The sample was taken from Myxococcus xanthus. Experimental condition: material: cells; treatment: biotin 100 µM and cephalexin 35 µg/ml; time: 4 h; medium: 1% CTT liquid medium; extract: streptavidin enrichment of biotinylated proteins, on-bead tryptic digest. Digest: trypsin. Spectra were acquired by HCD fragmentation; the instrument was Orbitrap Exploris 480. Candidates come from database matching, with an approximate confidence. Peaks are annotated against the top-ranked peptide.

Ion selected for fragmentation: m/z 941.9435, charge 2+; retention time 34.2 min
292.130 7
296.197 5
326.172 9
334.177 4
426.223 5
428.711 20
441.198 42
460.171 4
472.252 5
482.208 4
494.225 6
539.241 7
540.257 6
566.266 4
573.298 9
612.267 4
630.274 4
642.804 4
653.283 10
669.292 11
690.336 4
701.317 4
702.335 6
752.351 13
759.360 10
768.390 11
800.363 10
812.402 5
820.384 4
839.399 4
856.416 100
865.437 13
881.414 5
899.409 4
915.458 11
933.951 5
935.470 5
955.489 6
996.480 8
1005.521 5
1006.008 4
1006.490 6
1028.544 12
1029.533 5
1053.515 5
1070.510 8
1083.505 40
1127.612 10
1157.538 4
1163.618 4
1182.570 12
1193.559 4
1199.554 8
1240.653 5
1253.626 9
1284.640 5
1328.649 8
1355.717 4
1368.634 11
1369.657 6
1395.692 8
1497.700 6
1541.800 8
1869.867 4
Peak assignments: 539.241 = y4, 653.283 = y5, 752.351 = y6, 865.437 = y7, 996.480 = y8, 1083.505 = y9, 1182.570 = y10, 1253.626 = y11, 1368.634 = y12, 1497.700 = y13, 630.274 = b6, 701.317 = b7, 800.363 = b8, 612.267 = b6-H2O, 460.171 = SQED internal
Top candidate: GISQEDAVSMIVNGFC(+57.02)R
Est. probability: 99%
PTMs: carbamidomethylation on C16
Chemical formula: C78H127N23O27S2
Theoretical neutral mass: 1881.8713 Da
Precursor mass error: +0.6 ppm
Another precursor seems to contribute: THTC(+57.02)GQLTATNVGEEVVLFGWVHNR/3 at m/z 942.47, with 426.223 = y3, 768.390 = y6, 899.409 = b8, 915.458 = y7, 1028.544 = y8, 1127.612 = y9, 1355.717 = y11